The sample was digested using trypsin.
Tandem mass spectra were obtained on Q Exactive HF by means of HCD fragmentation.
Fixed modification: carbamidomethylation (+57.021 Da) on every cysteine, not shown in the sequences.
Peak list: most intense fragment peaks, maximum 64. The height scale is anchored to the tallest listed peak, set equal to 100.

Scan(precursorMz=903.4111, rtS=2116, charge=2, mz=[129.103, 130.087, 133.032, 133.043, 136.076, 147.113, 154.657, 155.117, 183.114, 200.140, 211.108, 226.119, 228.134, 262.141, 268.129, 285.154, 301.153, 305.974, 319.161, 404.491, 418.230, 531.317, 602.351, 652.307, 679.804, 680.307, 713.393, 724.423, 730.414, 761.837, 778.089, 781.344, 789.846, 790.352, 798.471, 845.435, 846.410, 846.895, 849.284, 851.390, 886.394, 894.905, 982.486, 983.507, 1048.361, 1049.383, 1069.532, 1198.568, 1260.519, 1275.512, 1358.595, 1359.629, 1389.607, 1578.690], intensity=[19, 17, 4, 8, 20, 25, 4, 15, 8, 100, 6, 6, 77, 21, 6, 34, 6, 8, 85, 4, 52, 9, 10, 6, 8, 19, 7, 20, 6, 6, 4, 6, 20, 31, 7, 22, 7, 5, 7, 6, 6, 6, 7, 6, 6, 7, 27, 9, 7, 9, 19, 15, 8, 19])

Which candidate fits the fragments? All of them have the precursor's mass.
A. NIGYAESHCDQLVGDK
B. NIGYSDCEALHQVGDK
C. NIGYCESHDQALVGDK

Candidate C, NIGYCESHDQALVGDK. b and y ions matched: 12 for A, 11 for B and 18 for C.

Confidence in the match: high
Fragment ions: 200.140: a2, 319.161: y3, 228.134: b2, 418.230: y4, 285.154: b3, 790.352: y14^2 isotope, 1069.532: y10, 147.113: y1, 845.435: y8, 262.141: y2, 789.846: y14^2, 136.076: imm. Y, 129.103: y1-H2O, 1578.690: y14, 1358.595: y12, 130.087: y1-NH3, 602.351: y6, 1275.512: b11, 531.317: y5, 1198.568: y11, 679.804: y12^2, 133.043: imm. C(cam), 982.486: y9, 713.393: y7-NH3, 730.414: y7, 268.129: b3-NH3, 894.905: precursor-NH3^2, 211.108: b2-NH3, 301.153: y3-H2O, 781.344: y14-NH3^2